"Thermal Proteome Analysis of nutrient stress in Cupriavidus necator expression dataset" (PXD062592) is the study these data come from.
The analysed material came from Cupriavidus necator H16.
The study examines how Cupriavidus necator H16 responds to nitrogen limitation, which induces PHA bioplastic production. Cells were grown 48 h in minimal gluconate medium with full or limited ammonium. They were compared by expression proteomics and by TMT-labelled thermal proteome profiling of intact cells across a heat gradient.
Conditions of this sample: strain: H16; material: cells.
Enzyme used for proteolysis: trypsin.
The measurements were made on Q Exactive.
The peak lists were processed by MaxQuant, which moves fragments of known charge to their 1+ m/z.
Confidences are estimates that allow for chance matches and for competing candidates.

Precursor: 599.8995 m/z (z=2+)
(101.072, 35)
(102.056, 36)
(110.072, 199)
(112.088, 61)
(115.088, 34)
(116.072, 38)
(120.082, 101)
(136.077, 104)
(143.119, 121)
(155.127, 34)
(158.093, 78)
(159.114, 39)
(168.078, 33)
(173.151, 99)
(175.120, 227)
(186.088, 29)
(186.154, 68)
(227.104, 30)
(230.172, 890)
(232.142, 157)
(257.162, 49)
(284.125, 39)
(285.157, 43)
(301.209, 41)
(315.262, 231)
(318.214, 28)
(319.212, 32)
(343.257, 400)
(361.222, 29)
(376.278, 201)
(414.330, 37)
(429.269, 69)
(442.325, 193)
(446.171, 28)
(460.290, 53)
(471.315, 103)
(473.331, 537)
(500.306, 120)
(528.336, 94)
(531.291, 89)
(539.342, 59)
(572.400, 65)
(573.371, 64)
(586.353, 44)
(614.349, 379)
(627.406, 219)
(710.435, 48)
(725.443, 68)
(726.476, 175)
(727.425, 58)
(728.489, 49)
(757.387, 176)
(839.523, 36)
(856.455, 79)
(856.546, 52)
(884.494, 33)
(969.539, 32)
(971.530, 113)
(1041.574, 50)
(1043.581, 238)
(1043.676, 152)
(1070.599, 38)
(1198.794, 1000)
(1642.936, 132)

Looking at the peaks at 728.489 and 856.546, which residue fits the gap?
With a residue mass of 128.059, glutamine (Q) matches the gap of 128.057.

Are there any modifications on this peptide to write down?
Yes. Modification(s): a TMT 6/10/11-plex tag on the N-terminus and a TMT 6/10/11-plex tag on K7.

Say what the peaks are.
[(376.278, "y1 +K[TMT6plex]"), (473.331, "y2 +P"), (572.400, "y3 +V"), (728.489, "y5 +GV"), (856.546, "y6 +Q"), (343.257, "b1 +[TMT6plex]-I"), (471.315, "b2 +Q"), (528.336, "b3 +G"), (627.406, "b4 +V"), (726.476, "b5 +V"), (839.523, "y6-17"), (315.262, "a1"), (1198.794, "precursor"), (285.157, "int QGV"), (101.072, "imm. Q"), (230.172, "intact tag")]

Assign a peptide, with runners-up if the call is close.
[TMT6plex]-IQGVVPK[TMT6plex] [99%]

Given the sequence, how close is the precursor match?
The calculated m/z comes out at 599.8998, for an error of -0.5 ppm.

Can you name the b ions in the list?
b1, b2, b3, b4 and b5.